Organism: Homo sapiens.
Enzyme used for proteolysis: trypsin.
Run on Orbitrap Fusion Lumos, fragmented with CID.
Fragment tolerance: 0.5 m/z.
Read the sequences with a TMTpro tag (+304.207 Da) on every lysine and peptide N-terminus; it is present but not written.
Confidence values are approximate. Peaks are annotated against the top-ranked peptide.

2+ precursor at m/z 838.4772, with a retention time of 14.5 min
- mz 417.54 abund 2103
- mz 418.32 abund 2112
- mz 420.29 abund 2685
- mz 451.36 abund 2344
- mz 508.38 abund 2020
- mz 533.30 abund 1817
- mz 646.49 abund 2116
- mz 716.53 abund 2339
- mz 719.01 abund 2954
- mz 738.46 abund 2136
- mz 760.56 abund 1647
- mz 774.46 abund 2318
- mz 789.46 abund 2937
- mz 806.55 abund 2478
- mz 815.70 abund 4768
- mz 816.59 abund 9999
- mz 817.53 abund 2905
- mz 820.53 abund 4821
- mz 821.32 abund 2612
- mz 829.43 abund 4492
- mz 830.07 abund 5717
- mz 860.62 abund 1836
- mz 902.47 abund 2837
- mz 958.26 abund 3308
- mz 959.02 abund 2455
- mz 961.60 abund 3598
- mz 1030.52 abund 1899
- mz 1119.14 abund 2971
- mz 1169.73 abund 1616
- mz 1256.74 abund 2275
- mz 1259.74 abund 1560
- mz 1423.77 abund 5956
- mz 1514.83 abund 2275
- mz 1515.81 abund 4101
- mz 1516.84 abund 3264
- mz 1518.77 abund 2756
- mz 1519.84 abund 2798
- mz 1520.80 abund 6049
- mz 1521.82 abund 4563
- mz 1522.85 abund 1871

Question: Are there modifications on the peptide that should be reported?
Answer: Modifications to report: none.

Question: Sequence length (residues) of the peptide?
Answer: 9 residues.

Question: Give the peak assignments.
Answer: y1 +K 451.36 | y4 +SYN 815.70 | y5 +S 902.47 | y6 +Q 1030.52 | y8 +LL 1256.74 | b1 +D 420.29 | b2 +L 533.30 | b3 +L 646.49 | b4 +Q 774.46 | parent-H2O²⁺ 829.43

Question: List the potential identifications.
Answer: DLLQSSYNK, 99%

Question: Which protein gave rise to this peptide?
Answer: Small ribosomal subunit protein mS29 (DAP3, P51398), residues 167 to 175.

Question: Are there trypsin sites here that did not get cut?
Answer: None present.

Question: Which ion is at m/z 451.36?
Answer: Ion: y1. m/z: 451.36. Corresponds to the last residue (K), charge 1+.